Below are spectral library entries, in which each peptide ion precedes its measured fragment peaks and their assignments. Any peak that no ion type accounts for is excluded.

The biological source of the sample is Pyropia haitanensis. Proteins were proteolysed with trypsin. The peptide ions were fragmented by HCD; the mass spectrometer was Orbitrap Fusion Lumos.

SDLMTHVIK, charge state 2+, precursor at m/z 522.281
129.1013	23	y1-H2O
130.0860	17	y1-NH3
147.1121	33	y1
175.0712	30	a2
203.0660	45	b2
260.1976	15	y2
316.1511	35	b3
338.1846	33	internal-THV
359.2662	14	y3
364.7110	9	y6++
370.1544	19	internal-MTH
469.2242	32	internal-MTHV
483.2376	9	internal-LMTH
496.3257	24	y4
597.3736	71	y5
667.2843	14	b6-H2O
685.3062	16	b6
728.4148	100	y6
784.3741	24	b7
841.4962	60	y7
Confidence: secure, 99%

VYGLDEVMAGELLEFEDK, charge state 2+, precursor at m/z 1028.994
235.1476	44	a2
262.1412	29	y2
263.1395	86	b2
320.1606	78	b3
344.1483	22	internal-DEV
538.2571	75	y4
667.2874	41	y5
780.3785	51	y6
893.4594	28	y7
1079.5203	79	y9
1150.5789	75	y10
1281.6133	100	y11
Confidence: secure, 99%